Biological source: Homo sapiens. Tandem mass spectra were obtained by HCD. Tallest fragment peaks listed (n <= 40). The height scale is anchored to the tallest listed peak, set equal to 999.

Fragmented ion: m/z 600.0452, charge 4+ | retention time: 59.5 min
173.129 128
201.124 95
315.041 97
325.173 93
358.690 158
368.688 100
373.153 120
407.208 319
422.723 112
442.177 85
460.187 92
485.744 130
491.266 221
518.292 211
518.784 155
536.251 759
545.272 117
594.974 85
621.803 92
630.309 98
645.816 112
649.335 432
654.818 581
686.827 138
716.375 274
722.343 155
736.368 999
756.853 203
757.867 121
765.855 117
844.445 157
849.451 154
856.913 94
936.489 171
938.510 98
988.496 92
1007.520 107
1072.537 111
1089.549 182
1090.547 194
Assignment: VPFFPQQSGTPGM[Oxidation]ASLSLETMR (99%)
Theoretical neutral mass: 2396.1505 Da | Precursor mass error: +0.5 ppm | Protein match: Ameloblastin (AMBN, Q9NP70) | Location: 27-48 | Residues whose order the peaks leave open: V1-F4, P5-Q6, S8-G9, P11-M13, T20-R22
Matched peaks:
407.208	y3
536.251	y4
649.335	y5
325.173	y5^2+
736.368	y6
368.688	y6^2+
849.451	y7
936.489	y8
1007.520	y9
654.818	y12^2+
491.266	b4
716.375	b6
844.445	b7
988.496	b9
1089.549	b10
645.816	y12-H2O^2+
173.129	internal-SL-CO
201.124	internal-SL
373.153	internal-PGM[Oxidation]A
460.187	internal-PGM[Oxidation]AS
1090.547	b10 isotope